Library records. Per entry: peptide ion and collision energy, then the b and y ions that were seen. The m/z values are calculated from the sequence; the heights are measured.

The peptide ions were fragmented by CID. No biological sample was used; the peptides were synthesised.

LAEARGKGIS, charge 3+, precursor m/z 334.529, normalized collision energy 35
```text
444.749/100 = y9 2+
409.230/68 = y8 2+
185.128/7 = b2
344.709/6 = y7 2+
392.227/3 = b8 2+
448.769/2 = b9 2+
```

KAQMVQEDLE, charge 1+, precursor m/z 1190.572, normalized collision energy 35
```text
1043.519/100 = b9
930.435/84 = b8
815.408/26 = b7
558.307/24 = b5
686.365/11 = b6
991.440/5 = y8
459.238/4 = b4
1062.477/4 = y9
633.273/3 = y5
732.341/2 = y6
863.382/2 = y7
```

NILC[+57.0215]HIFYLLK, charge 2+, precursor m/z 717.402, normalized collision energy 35
```text
603.839/100 = y9 2+
1093.586/89 = y8
1206.670/85 = y9
933.556/56 = y7
1174.608/36 = b9
1287.692/26 = b10
683.413/25 = y5
660.381/22 = y10 2+
751.392/20 = b6
796.497/20 = y6
1061.524/19 = b8
898.460/18 = b7
341.218/17 = b3
536.344/17 = y4
547.297/14 = y8 2+
638.308/13 = b5
467.281/12 = y7 2+
373.281/11 = y3
228.134/10 = b2
260.197/9 = y2
531.266/7 = b8 2+
587.807/6 = b9 2+
501.249/3 = b4
644.350/3 = b10 2+
342.210/2 = y5 2+
```

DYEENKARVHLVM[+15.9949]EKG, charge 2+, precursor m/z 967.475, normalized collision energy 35
```text
642.366/100 = y11 2+
929.959/51 = b15 2+
909.962/43 = y15 2+
1454.739/22 = b12
865.912/18 = b14 2+
1242.586/14 = b10
1355.670/14 = b11
579.281/8 = y5
727.873/8 = b12 2+
829.424/8 = y7
1105.527/8 = b9
480.212/6 = y4
692.365/6 = y6
699.388/6 = y12 2+
763.909/6 = y13 2+
801.391/6 = b13 2+
1155.630/6 = y10
678.339/4 = b11 2+
928.492/4 = y8
1006.459/4 = b8
1084.593/4 = y9
828.430/2 = y14 2+
850.358/2 = b7
```

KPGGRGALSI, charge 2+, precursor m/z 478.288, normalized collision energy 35
```text
827.473/100 = y9
414.240/95 = y9 2+
412.741/32 = b9 2+
730.421/32 = y8
369.224/14 = b8 2+
226.155/10 = b2
460.277/10 = y5
219.134/6 = y2
737.442/5 = b8
340.198/3 = b4
673.399/3 = y7
496.299/2 = b5
624.358/2 = b7
824.474/2 = b9
365.714/1 = y8 2+
```

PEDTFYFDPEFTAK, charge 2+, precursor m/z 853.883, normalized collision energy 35
```text
692.361/100 = y6
1117.520/92 = y9
954.457/76 = y8
1015.404/60 = b8
807.388/49 = y7
753.309/39 = b6
342.130/33 = b3
590.246/26 = b5
805.357/20 = y13 2+
1264.589/20 = y10
1480.663/17 = y12
900.377/13 = b7
1365.636/12 = y11
466.266/10 = y4
443.177/9 = b4
595.309/9 = y5
1388.568/7 = b11
1489.616/6 = b12
319.198/5 = y3
683.322/5 = y11 2+
1241.500/5 = b10
1560.653/5 = b13
559.264/3 = y9 2+
740.835/3 = y12 2+
632.798/2 = y10 2+
1112.457/2 = b9
1609.706/2 = y13
```

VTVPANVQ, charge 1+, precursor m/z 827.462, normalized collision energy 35
```text
528.278/100 = y5
681.393/20 = b7
627.346/9 = y6
582.325/5 = b6
360.188/1 = y3
```

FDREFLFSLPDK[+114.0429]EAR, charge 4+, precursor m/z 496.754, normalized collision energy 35
```text
478.237/100 = b7 2+
588.804/18 = y9 2+
415.212/11 = y6 2+
392.872/5 = y9 3+
404.703/5 = b6 2+
515.270/5 = y8 2+
471.754/4 = y7 2+
479.589/4 = y11 3+
309.172/2 = y4 2+
580.286/2 = b13 3+
645.346/2 = y10 2+
695.315/2 = b5
808.399/2 = b6
829.416/2 = y6
348.161/1 = b5 2+
419.204/1 = b3
430.566/1 = y10 3+
548.246/1 = b4
574.637/1 = y13 3+
612.979/1 = y14 3+
684.335/1 = b11 2+
```

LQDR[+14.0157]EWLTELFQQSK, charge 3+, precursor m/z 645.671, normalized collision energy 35
```text
637.330/100 = y5
490.262/54 = y4
593.299/49 = b9 2+
750.414/48 = y6
723.375/43 = b11 2+
851.433/37 = b13 2+
787.404/35 = b12 2+
528.777/29 = b8 2+
980.505/29 = y8
478.253/28 = b7 2+
879.457/26 = y7
955.500/25 = b7
842.416/18 = b6
894.949/16 = b14 2+
847.431/14 = y13 2+
362.203/12 = y3
421.711/10 = b6 2+
1056.547/7 = b8
234.145/6 = y2
547.298/6 = y9 2+
375.711/5 = y6 2+
656.336/5 = b5
1185.590/5 = b9
649.841/4 = b10 2+
319.169/3 = y5 2+
440.232/3 = y7 2+
527.294/3 = b4
1093.589/3 = y9
242.150/2 = b2
789.917/2 = y12 2+
911.460/2 = y14 2+
357.177/1 = b3
1298.674/1 = b10
```

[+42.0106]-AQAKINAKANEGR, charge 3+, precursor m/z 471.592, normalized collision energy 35
```text
546.263/100 = y5
586.331/99 = y11 2+
550.812/52 = y10 2+
486.765/42 = y9 2+
232.140/39 = y2
242.114/35 = b2
434.256/27 = b8 2+
650.360/24 = y12 2+
430.223/14 = y8 2+
591.317/14 = b11 2+
313.151/13 = b3
373.201/13 = y7 2+
739.410/11 = b7
361.183/10 = y3
337.683/9 = y6 2+
674.358/9 = y6
554.330/7 = b5
668.373/7 = b6
370.208/5 = b7 2+
441.246/5 = b4
175.119/4 = y1
475.226/4 = y4
859.438/4 = y8
867.505/4 = b8
619.828/3 = b12 2+
745.395/3 = y7
273.635/2 = y5 2+
526.796/2 = b10 2+
972.522/2 = y9
```

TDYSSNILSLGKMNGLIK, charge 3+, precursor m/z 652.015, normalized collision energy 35
```text
869.482/100 = y16 2+
787.950/35 = y15 2+
744.434/19 = y14 2+
860.502/10 = y8
643.897/7 = y12 2+
217.082/6 = b2
640.330/6 = b12 2+
587.355/4 = y11 2+
700.918/4 = y13 2+
530.813/3 = y10 2+
926.995/3 = y17 2+
380.145/2 = b3
487.297/2 = y9 2+
803.481/2 = y7
847.925/2 = b16 2+
904.467/2 = b17 2+
467.177/1 = b4
762.872/1 = b14 2+
```

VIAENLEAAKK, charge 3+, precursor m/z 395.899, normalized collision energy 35
```text
487.269/100 = y9 2+
213.160/9 = b2
543.811/7 = y10 2+
451.751/2 = y8 2+
387.229/1 = y7 2+
```

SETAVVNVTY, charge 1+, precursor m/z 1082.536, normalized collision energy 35
```text
800.415/100 = b8
901.463/44 = b9
701.346/23 = b7
866.462/16 = y8
587.304/15 = b6
765.414/15 = y7
488.235/8 = b5
595.309/8 = y5
496.240/3 = y4
694.377/3 = y6
```